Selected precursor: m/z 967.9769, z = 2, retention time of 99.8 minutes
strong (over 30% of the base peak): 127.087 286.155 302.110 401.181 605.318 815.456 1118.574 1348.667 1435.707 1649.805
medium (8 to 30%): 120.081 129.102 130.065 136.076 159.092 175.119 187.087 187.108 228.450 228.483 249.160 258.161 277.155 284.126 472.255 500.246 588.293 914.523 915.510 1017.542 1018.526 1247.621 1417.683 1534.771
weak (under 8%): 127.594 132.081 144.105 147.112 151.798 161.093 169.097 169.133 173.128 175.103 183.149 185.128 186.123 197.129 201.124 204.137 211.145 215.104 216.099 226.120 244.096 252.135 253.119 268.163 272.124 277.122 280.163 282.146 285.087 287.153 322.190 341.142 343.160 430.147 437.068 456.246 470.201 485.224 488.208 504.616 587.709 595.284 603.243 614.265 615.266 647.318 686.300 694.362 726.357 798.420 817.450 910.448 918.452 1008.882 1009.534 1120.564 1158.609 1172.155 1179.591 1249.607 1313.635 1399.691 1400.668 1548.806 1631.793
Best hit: VWDVSTETCVPLPWFR (confidence 99%)
Precursor mass error: -0.2 ppm
Matched intensity: 64%
Bond coverage: 13 of 15
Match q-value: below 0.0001
Protein: Aladin (AAAS, Q9NRG9)
Protein positions: 271-286
Order not fixed by the main ion series: P11-L12, P13-W14
Peak annotations:
mz,ion
175.119,y1+ +R
322.190,y2+ +F
605.318,y4+ +PW
815.456,y6+ +PL
914.523,y7+ +V
1017.542,y8+ +C
1118.574,y9+ +T
1247.621,y10+ +E
1348.667,y11+ +T
1435.707,y12+ +S
1534.771,y13+ +V
1649.805,y14+ +D
918.452,y15++ +W
286.155,b2+ +VW
401.181,b3+ +D
500.246,b4+ +V
588.293,y4-NH3+
798.420,y6-NH3+
1417.683,y12-H2O+
1631.793,y14-H2O+
258.161,a2+
472.255,a4+
169.097,VS-H2O internal
169.133,VP-CO internal
183.149,PL-CO internal
187.108,VS internal
197.129,VP internal
211.145,PL internal
215.104,DV internal
302.110,WD internal
120.081,immonium F
159.092,immonium W

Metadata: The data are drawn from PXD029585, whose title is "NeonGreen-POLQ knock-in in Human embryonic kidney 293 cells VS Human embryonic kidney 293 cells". Material from Homo sapiens was analysed. Conditions of this sample: strain: HEK-293T; material: nuclear extract; extract: mNeonGreen-Trap immunoprecipitation. Proteins were subjected to digestion with trypsin. Instrument: Orbitrap Exploris 480; fragmentation: HCD.